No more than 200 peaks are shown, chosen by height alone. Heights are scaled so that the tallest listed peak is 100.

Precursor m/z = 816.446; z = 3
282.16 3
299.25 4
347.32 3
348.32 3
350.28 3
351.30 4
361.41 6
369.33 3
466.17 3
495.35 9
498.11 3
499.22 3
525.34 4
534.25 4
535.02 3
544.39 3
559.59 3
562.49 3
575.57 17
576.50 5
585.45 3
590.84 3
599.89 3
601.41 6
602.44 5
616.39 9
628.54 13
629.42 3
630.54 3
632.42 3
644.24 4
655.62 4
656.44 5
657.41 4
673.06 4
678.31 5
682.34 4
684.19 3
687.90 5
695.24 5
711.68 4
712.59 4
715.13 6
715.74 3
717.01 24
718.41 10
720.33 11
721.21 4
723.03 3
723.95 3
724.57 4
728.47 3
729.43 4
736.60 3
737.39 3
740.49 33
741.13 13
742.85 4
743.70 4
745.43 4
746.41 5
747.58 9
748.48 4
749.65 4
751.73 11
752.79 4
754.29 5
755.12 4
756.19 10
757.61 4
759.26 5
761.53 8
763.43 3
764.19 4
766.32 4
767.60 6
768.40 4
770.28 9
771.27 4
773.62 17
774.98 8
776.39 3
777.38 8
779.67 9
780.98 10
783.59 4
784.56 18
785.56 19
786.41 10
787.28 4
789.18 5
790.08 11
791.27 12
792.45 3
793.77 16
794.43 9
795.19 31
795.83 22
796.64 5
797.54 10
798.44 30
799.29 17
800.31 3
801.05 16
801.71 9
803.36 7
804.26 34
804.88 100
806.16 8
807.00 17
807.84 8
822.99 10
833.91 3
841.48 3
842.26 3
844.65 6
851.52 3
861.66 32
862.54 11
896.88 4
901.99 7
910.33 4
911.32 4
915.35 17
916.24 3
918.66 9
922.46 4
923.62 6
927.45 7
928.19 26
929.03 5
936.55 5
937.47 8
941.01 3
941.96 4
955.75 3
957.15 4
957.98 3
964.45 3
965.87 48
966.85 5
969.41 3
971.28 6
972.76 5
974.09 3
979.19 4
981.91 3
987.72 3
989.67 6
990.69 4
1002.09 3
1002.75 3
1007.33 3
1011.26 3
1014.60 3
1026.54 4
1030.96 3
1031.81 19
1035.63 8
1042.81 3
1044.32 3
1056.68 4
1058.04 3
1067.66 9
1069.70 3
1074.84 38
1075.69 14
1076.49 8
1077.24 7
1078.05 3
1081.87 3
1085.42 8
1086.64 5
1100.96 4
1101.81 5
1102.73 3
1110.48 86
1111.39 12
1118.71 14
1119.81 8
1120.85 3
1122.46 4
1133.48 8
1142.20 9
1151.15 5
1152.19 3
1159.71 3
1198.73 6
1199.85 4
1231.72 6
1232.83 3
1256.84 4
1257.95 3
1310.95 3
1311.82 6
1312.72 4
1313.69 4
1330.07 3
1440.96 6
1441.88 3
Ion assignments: 361.41 y3 +TIK; 575.57 y5 +TI; 747.58 y7 +GD; 861.66 y8 +N; 989.67 y9 +K; 495.35 y9²⁺; 1118.71 y10 +E; 616.39 y11²⁺ +I; 965.87 y17²⁺; 1031.81 y18²⁺ +M; 1074.84 y19²⁺ +S; 1110.48 y20²⁺ +A; 741.13 y20³⁺; 299.25 b3 +QVA; 804.26 b7; 1002.75 b9 +PT; 928.19 b17-H2O²⁺; 576.50 y5 M+1; 748.48 y7 M+1; 862.54 y8 M+1; 990.69 y9 M+1; 1119.81 y10 M+1
Rank 1: QVASMTK[+58.0055]PTTIIEKNGDTITIK
Confidence: 0.40
Observed mass: 2446.316 Da

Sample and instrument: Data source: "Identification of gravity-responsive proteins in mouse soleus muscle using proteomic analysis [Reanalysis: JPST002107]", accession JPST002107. Species: Mus musculus. Soleus muscle proteins, apparently split into soluble and insoluble fractions, tryptic digestion, LC-MS/MS data-dependent acquisition on LTQ Orbitrap Elite; Mascot search against UniProt, 1% FDR; label-free quantification in Progenesis. The digestion used trypsin. Precursors were fragmented using CID; instrument: LTQ Orbitrap Elite. Fragment tolerance: 0.5 m/z.